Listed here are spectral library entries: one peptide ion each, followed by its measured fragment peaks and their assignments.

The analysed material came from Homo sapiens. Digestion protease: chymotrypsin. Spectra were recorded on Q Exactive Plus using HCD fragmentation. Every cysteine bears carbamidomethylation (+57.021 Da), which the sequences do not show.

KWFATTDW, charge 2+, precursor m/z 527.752
mass:102.055; rel:11
mass:110.071; rel:25
mass:120.081; rel:91; ion:imm(F)
mass:129.102; rel:49
mass:130.065; rel:13
mass:132.102; rel:10
mass:134.993; rel:30
mass:136.076; rel:17
mass:146.060; rel:11
mass:156.076; rel:8
mass:159.092; rel:33; ion:imm(W)
mass:166.086; rel:36
mass:173.128; rel:7
mass:188.071; rel:100
mass:199.180; rel:9
mass:201.123; rel:10
mass:205.097; rel:45; ion:y1+
mass:210.025; rel:17
mass:217.081; rel:7
mass:220.083; rel:7
mass:229.118; rel:8
mass:233.165; rel:51
mass:249.124; rel:13
mass:261.159; rel:25
mass:267.133; rel:28
mass:274.119; rel:7
mass:298.155; rel:9; ion:b2-NH3+
mass:302.115; rel:8; ion:y2-H2O+
mass:315.182; rel:8; ion:b2+
mass:320.124; rel:21; ion:y2+
mass:379.081; rel:6
mass:396.189; rel:9
mass:462.249; rel:8; ion:b3+
mass:533.282; rel:12; ion:b4+
mass:634.329; rel:6; ion:b5+
mass:710.431; rel:9
mass:717.365; rel:7; ion:b6-H2O+
mass:809.404; rel:6
mass:850.419; rel:18; ion:b7+
mass:940.469; rel:8
Confidence in the match: confident

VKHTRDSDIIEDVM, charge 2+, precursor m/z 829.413
mass:129.102; rel:22
mass:150.058; rel:11; ion:y1+
mass:187.107; rel:6; ion:int. DV-CO
mass:215.102; rel:7; ion:int. DV
mass:228.170; rel:7; ion:b2+
mass:243.133; rel:4; ion:int. IE
mass:245.076; rel:8; ion:int. ED
mass:249.126; rel:9; ion:y2+
mass:344.145; rel:5; ion:int. EDV
mass:358.160; rel:7; ion:int. IED
mass:470.235; rel:11; ion:b8++
mass:512.779; rel:8
mass:526.776; rel:26; ion:b9++
mass:534.259; rel:3
mass:569.322; rel:7
mass:582.767; rel:4
mass:583.321; rel:23; ion:b10++
mass:591.771; rel:17
mass:641.306; rel:4
mass:647.841; rel:21; ion:b11++
mass:648.811; rel:4
mass:655.821; rel:4
mass:696.348; rel:13; ion:b12-H2O++
mass:698.348; rel:6
mass:705.353; rel:100; ion:b12++
mass:740.890; rel:10
mass:745.881; rel:5; ion:b13-H2O++
mass:754.887; rel:23; ion:b13++
mass:761.033; rel:8
mass:761.365; rel:8
mass:761.699; rel:6
mass:939.462; rel:14; ion:b8+
mass:1019.538; rel:3
mass:1045.478; rel:4
mass:1052.548; rel:15; ion:b9+
mass:1165.633; rel:16; ion:b10+
mass:1182.537; rel:9
mass:1294.671; rel:7; ion:b11+
mass:1409.701; rel:12; ion:b12+
mass:1430.653; rel:4; ion:y12+
Confidence in the match: confident

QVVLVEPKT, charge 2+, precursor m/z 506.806
mass:102.055; rel:11; ion:y1-H2O+
mass:110.071; rel:22
mass:120.081; rel:35
mass:129.102; rel:71
mass:132.102; rel:13
mass:136.075; rel:27
mass:182.129; rel:14
mass:183.113; rel:23
mass:185.164; rel:13
mass:200.139; rel:44; ion:a2+
mass:201.124; rel:19
mass:210.025; rel:16
mass:210.123; rel:16; ion:b2-H2O+
mass:226.155; rel:56
mass:228.134; rel:14; ion:b2+
mass:229.118; rel:14; ion:y4-NH3++
mass:309.191; rel:12; ion:b3-H2O+
mass:310.174; rel:13; ion:b3-NH3+
mass:327.202; rel:17; ion:b3+
mass:345.213; rel:57; ion:y3+
mass:379.194; rel:27
mass:392.203; rel:15
mass:414.713; rel:55
mass:421.739; rel:20
mass:435.738; rel:19
mass:448.255; rel:14
mass:448.746; rel:19
mass:456.244; rel:22; ion:y4-H2O+
mass:457.258; rel:43
mass:471.256; rel:20
mass:497.796; rel:13; ion:precursor-H2O++
mass:573.326; rel:16; ion:y5+
mass:650.388; rel:19; ion:b6-H2O+
mass:686.407; rel:21; ion:y6+
mass:757.381; rel:30
mass:785.475; rel:19; ion:y7+
mass:828.419; rel:100
mass:870.465; rel:12
mass:899.457; rel:52
mass:941.502; rel:37
Confidence in the match: confident